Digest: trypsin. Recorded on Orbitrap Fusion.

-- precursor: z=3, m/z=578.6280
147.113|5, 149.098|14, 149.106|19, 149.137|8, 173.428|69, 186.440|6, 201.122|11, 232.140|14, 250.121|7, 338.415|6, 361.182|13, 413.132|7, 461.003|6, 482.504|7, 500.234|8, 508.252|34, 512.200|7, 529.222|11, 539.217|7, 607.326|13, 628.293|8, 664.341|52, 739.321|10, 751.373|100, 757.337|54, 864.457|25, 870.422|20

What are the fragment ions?
y2 = 232.140, y3 = 361.182, y4 = 508.252, y5 = 607.326, y6 = 664.341, y7 = 751.373, y8 = 864.457, b5 = 529.222, b6 = 628.293, b7 = 757.337, b8 = 870.422, b4-NH3 = 413.132, b5-NH3 = 512.200, b7-H2O = 739.321, int LS = 201.122

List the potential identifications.
1. QEGDVVEILSGVFEGR (firm)

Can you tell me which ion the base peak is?
Identity of m/z 751.373: y7 - the last 7 residues (SGVFEGR), charge 1+.

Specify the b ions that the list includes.
b5, b6, b7 and b8.

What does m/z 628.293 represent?
m/z 628.293, ion b6, the first 6 residues (QEGDVV), charge 1+.